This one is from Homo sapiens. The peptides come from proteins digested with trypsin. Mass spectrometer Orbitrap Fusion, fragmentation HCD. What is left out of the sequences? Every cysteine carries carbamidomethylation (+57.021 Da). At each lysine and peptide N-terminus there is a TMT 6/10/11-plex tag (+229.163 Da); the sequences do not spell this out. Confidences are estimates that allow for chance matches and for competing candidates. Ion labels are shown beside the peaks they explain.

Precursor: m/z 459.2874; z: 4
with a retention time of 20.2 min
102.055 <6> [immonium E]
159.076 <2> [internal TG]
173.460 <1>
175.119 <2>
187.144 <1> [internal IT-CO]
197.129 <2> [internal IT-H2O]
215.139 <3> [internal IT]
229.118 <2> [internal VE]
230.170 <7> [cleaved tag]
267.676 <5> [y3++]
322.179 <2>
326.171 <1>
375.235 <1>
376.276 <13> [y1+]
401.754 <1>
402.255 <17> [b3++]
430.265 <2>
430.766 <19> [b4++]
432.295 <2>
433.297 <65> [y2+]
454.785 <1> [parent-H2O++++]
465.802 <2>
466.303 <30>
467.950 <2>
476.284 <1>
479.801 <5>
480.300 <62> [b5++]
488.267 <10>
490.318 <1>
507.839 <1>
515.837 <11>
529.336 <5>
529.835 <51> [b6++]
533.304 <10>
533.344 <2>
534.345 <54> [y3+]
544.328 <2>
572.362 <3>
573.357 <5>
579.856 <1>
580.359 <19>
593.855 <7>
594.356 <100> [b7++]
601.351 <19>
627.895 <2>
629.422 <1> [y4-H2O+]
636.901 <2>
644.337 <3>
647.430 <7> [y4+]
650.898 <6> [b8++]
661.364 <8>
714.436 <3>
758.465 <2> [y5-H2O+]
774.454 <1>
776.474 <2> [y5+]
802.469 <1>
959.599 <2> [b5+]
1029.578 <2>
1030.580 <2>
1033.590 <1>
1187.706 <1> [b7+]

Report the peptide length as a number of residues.
11 residues.

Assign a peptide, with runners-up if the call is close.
{"TKDGVVEITGK": "99%"}

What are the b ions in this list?
b3, b4, b5, b6, b7 and b8.

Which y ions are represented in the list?
y1, y2, y3, y4 and y5.